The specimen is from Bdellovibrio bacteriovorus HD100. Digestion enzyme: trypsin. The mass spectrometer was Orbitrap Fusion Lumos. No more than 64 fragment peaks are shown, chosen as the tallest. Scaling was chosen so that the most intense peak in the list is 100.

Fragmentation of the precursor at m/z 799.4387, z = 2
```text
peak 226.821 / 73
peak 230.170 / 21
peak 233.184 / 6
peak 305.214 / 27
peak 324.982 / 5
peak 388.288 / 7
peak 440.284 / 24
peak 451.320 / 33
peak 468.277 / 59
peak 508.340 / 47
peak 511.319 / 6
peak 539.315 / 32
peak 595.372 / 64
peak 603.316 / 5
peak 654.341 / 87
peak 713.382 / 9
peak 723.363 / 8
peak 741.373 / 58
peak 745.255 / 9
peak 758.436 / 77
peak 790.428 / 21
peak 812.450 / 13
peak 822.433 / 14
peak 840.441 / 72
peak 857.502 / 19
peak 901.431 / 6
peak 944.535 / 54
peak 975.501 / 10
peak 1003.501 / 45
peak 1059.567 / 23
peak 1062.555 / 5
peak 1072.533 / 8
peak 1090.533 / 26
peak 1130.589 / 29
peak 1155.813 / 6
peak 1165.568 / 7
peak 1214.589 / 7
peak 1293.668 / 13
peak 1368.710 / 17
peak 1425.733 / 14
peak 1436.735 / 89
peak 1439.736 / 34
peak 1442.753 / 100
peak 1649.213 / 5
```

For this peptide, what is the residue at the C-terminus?
Lysine, K.

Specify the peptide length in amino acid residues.
Length: 9 residues.

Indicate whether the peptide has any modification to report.
Yes. To report: a TMTpro tag on the N-terminus and a TMTpro tag on K9.

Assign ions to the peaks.
whole tag	305.214
a_1	440.284
y_1	451.320
b_1	468.277
y_2	508.340
a_2	511.319
b_2	539.315
y_3	595.372
b_3	654.341
a_4	713.382
b_4-H2O	723.363
b_4	741.373
y_4	758.436
p-H2O++	790.428
a_5	812.450
b_5-H2O	822.433
b_5	840.441
y_5	857.502
y_6	944.535
b_6	1003.501
y_7	1059.567
b_7-H2O	1072.533
b_7	1090.533

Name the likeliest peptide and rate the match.
(+304.21)-YADSVYSGK(+304.21)
Certainty: confident

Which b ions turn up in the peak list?
b1, b2, b3, b4, b5, b6 and b7.

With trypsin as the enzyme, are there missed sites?
No, none.

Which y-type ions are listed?
y1, y2, y3, y4, y5, y6 and y7.